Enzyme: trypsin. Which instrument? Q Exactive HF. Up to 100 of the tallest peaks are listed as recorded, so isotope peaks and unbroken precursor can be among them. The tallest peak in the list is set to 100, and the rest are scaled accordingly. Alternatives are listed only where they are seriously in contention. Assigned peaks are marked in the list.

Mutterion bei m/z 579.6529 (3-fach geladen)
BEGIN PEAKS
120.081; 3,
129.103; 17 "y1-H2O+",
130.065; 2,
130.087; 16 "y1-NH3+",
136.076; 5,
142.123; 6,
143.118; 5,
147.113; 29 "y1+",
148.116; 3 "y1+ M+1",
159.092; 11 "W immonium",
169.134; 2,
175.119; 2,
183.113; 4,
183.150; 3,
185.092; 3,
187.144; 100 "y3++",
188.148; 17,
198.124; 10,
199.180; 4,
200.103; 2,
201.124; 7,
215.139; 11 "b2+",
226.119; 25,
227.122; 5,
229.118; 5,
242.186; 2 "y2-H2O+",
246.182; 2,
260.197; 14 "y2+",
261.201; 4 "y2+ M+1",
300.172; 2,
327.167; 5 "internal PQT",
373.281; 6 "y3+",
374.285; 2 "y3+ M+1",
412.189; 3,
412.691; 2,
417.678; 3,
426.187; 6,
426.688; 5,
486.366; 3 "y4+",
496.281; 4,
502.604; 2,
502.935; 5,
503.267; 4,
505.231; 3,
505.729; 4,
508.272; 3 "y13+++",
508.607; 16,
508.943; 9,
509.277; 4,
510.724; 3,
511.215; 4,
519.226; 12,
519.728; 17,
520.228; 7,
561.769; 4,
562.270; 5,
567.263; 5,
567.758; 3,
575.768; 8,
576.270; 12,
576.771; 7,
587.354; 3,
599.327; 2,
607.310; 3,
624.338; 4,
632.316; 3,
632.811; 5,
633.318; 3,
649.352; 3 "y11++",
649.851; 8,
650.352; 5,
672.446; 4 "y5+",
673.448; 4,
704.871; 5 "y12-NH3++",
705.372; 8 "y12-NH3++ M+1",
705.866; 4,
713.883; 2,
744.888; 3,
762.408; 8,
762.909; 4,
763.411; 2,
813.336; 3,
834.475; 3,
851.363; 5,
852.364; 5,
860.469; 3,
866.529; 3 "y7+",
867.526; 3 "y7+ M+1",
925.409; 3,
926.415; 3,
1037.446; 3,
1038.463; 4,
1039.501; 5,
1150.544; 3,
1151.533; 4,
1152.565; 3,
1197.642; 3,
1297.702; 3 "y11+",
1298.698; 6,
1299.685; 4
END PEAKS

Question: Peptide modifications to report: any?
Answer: No modifications to list.

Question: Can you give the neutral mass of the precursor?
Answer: 1735.937 Da, obtained as 3 × (m/z − 1.00728).

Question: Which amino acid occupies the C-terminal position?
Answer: Lysine, K.

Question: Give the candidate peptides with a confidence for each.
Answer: TIPQTSNEGHWIIIK 99%